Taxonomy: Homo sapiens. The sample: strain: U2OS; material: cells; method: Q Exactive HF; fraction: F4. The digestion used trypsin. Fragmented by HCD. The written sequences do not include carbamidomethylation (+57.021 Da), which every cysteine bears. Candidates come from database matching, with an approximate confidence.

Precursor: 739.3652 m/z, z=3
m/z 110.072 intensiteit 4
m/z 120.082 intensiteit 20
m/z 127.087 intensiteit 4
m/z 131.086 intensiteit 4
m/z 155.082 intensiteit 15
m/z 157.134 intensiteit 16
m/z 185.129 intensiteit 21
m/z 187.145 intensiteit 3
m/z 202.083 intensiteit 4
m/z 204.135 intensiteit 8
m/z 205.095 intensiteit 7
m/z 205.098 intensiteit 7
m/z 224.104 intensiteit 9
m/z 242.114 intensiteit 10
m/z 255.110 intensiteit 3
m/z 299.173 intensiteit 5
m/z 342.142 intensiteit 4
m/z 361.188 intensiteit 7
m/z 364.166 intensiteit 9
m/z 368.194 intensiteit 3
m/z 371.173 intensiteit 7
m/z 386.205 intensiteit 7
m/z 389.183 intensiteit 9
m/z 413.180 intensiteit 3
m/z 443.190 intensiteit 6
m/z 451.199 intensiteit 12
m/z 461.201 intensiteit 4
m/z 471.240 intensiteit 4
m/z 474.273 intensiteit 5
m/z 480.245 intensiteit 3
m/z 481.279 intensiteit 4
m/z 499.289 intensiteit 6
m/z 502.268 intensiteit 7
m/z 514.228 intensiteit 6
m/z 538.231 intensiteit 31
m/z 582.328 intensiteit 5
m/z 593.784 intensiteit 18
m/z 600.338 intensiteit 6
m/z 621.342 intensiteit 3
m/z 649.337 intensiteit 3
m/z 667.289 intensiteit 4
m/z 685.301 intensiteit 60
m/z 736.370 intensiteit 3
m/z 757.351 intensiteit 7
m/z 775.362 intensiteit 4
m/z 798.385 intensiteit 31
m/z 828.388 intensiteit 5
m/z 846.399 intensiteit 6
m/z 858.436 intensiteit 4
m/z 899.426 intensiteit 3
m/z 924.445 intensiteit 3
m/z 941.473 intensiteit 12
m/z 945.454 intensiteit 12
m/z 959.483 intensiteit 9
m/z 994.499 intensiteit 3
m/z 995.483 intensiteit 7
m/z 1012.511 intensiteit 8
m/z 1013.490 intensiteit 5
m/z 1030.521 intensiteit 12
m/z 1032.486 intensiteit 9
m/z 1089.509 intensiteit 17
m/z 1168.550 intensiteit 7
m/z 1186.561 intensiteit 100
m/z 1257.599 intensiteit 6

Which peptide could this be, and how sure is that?
IANSLTGSNTAPGSFLFSSCGK
P(correct): 99%
Other candidates: none found

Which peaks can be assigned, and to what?
Imm-F (120.082), internal PG-CO (127.087), internal PG (155.082), a2 (157.134), b2 (185.129), internal NS (202.083), y2 (204.135), internal PGS-H2O (224.104), internal PGS (242.114), b3 (299.173), y3 (364.166), b4-H2O (368.194), b4 (386.205), internal PGSF (389.183), y4 (451.199), b5-H2O (481.279), b5 (499.289), internal PGSFL (502.268), y5 (538.231), b6-H2O (582.328), y11(2+) (593.784), b6 (600.338), internal PGSFLF (649.337), y6-H2O (667.289), y6 (685.301), y7 (798.385), b9 (858.436), b10-H2O (941.473), y8 (945.454), b10 (959.483), b11-H2O (1012.511), b11-NH3 (1013.490), b11 (1030.521), y9 (1032.486), y10 (1089.509), y11-H2O (1168.550), y11 (1186.561), y12 (1257.599)